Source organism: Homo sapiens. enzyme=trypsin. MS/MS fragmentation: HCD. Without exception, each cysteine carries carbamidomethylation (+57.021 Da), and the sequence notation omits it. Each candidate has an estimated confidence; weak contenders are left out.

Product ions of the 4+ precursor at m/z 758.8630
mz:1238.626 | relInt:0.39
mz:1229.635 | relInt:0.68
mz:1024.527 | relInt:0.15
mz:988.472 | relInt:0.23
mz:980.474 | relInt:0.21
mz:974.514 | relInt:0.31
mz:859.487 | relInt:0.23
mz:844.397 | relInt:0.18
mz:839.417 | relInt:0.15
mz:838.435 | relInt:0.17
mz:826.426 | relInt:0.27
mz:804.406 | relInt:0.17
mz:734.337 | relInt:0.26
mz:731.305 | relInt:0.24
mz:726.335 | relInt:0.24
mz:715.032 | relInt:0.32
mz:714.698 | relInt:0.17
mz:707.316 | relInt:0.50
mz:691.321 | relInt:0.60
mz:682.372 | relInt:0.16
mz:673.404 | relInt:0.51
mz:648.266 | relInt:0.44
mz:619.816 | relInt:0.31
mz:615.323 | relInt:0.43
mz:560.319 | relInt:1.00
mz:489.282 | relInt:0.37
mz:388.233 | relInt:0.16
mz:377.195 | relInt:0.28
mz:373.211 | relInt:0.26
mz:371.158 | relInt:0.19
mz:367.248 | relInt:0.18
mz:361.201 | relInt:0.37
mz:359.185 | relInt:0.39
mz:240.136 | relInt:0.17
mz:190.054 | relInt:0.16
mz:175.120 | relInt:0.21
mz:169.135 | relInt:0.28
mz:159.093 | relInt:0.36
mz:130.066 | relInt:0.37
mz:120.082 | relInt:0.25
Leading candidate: RPLWESGPTVDM[Oxidation]PVPSSFNDISQDWR, very likely
PTMs: oxidation on M12
Chemical formula: C134H198N36O43S
Theoretical neutral mass: 3031.4134 Da
Precursor mass error: +3.1 ppm
Source protein: Beta-glucuronidase (GUSB, P08236)
Position in protein: 66-91
Neutral mass: 3031.423 Da
Order not fixed by the main ion series: R1-L3, W4-E5, S6-G7, P8-T9, V10-D11, M12-V14, P15-D20, S22-D24
Annotated peaks: y1 = 175.12, y2 = 361.20, y5 = 691.32, y6 = 804.41, y12²⁺ = 726.34, b3 = 367.25, b5 = 682.37, b7 = 826.43, b9 = 1024.53, b11 = 1238.63, b11²⁺ = 619.82, int(ESGP) = 371.16, int(PSSFND) = 648.27, F immonium = 120.08, W immonium = 159.09